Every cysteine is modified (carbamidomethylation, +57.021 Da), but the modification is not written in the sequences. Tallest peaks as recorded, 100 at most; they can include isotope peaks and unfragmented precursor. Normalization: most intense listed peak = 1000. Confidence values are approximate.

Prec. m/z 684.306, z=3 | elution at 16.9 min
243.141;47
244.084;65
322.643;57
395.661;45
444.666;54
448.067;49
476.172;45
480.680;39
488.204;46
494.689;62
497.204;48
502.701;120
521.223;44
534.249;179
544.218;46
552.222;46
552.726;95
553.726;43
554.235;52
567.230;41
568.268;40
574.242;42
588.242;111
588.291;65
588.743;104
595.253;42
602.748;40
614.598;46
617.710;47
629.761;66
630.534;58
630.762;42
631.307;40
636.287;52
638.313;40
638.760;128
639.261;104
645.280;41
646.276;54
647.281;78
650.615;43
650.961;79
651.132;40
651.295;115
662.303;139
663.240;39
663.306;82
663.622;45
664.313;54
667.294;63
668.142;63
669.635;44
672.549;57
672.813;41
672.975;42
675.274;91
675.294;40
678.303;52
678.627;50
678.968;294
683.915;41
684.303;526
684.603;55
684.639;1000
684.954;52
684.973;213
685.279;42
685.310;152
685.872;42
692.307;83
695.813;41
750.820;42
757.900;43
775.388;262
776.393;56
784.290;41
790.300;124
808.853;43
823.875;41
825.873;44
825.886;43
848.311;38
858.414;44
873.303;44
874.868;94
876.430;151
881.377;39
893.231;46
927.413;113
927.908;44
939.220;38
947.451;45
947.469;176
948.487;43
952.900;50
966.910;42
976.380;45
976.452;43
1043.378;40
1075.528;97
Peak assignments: 534.249 y5, 662.303 y6 +Q, 775.388 y7 +L, 876.430 y8 +T, 947.469 y9 +A, 1075.528 y10 +Q, 631.307 y11^2 +W, 825.886 y14^2 +HHN[+0.9840], 675.274 b6, 790.300 b7 +N[+0.9840], 395.661 b7^2, 976.380 b8 +W, 552.726 b9^2 +Q, 588.242 b10^2 +A, 638.760 b11^2 +T, 952.900 b17^2, 645.280 y6-17, 858.414 y8-18, 874.868 y15-17^2, 966.910 y17-17^2, 544.218 b9-17^2, 629.761 b11-18^2, 750.820 b13-17^2, 647.281 a6, 678.303 prec-18^3, 678.627 prec-17^3, 684.303 prec^3, 588.743 b10^2 M+1, 639.261 b11^2 M+1, 663.306 y6 M+1, 664.313 y6 M+2, 684.639 prec^3 M+1, 684.973 prec^3 M+2, 685.310 prec^3 M+3, 776.393 y7 M+1
Possible peptides:
1) TPSDHHN[+0.9840]WQATLQNESGK (confidence 98%)
Molecular formula: C86H127N27O32
Matched intensity: 57%
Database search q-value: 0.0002

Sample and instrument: Sample conditions: organism: Macaca fascicularis; material: sperm. Digestion: trypsin. Instrument: timsTOF Pro.